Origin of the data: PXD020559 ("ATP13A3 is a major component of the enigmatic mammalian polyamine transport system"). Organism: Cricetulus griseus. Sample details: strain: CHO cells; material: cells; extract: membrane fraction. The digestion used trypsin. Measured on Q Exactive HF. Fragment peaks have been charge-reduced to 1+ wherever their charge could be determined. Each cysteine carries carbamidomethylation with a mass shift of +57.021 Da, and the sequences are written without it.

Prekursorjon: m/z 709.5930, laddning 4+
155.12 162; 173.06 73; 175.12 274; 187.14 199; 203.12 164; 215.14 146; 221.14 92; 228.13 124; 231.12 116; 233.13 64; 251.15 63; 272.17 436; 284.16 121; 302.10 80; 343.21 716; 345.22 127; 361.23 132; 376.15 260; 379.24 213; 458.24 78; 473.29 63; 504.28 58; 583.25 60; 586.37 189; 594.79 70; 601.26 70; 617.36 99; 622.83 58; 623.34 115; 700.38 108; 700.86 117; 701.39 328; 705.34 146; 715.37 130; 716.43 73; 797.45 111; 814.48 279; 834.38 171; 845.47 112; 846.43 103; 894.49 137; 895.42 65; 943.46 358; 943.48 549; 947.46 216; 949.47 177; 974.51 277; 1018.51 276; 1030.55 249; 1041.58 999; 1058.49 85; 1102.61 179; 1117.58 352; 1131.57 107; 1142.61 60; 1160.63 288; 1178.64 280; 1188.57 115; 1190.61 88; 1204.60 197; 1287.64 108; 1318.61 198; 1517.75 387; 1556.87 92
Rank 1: VMVHRPQGPELSADPYDPMEKDPAR
Match probability: 99%
Alternative assignments: none in contention
Formula: C122H191N35O39S2
Calculated monoisotopic mass: 2834.3480 Da
Explained intensity: 27%
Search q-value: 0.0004
Annotation: 175.12: y1, 203.12: a2, 231.12: b2, 343.21: y3, 376.15: internal DPY, 458.24: y4, 601.26: internal PMEKD, 622.83: b11++, 623.34: b5, 705.34: precursor-NH3++++, 715.37: y6, 943.46: y8, 1058.49: y9, 1131.57: b10, 1318.61: y11, 1517.75: b14